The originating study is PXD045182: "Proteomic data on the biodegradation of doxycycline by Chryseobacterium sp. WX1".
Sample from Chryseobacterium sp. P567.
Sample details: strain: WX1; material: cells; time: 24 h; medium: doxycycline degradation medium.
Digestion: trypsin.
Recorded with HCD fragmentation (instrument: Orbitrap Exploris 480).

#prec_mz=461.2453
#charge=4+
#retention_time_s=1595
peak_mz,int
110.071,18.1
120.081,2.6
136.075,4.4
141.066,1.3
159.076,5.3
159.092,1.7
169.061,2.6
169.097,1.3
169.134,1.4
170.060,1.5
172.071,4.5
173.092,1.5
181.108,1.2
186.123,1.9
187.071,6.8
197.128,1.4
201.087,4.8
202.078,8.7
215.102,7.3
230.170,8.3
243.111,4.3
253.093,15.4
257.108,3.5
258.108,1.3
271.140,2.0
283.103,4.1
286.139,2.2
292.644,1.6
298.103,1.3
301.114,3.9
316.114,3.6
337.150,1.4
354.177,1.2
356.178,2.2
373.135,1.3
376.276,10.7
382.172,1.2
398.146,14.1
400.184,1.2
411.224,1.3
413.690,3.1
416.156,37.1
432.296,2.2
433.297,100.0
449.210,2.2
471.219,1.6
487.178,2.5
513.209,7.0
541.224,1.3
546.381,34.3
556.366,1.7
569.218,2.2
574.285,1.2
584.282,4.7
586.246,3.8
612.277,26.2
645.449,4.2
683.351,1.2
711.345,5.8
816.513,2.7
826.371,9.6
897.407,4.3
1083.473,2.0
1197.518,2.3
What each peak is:
- 376.276: y(1) +K[+229.1629]
- 433.297: y(2) +G
- 546.381: y(3) +I
- 645.449: y(4) +V
- 816.513: y(6) +GN
- 253.093: b(2) +HD
- 416.156: b(3) +Y
- 513.209: b(4) +P
- 257.108: b(4)++
- 612.277: b(5) +V
- 711.345: b(6) +V
- 356.178: b(6)++
- 826.371: b(7) +D
- 413.690: b(7)++
- 897.407: b(8) +A
- 449.210: b(8)++
- 1083.473: b(10) +EG
- 1197.518: b(11) +N
- 398.146: b(3)-H2O
- 584.282: a(5)
- 683.351: a(6)
- 159.076: int(DA-CO)
- 169.134: int(PV-CO)
- 172.071: int(GN)
- 173.092: int(AE-CO)
- 187.071: int(DA)
- 197.128: int(PV)
- 201.087: int(AE)
- 215.102: int(VD)
- 258.108: int(AEG)
- 271.140: int(GNV)
- 283.103: int(EGN-H2O)
- 286.139: int(VDA)
- 298.103: int(DAE-H2O)
- 301.114: int(EGN)
- 316.114: int(DAE)
- 373.135: int(DAEG)
- 400.184: int(EGNV)
- 411.224: int(PVVD)
- 110.071: H immonium
- 136.075: Y immonium
- 230.170: cleaved tag
Ranking:
1. HDYPVVDAEGNVIGK[+229.1629]: secure
Explained intensity: 89%; Order not fixed by the main ion series: H1-D2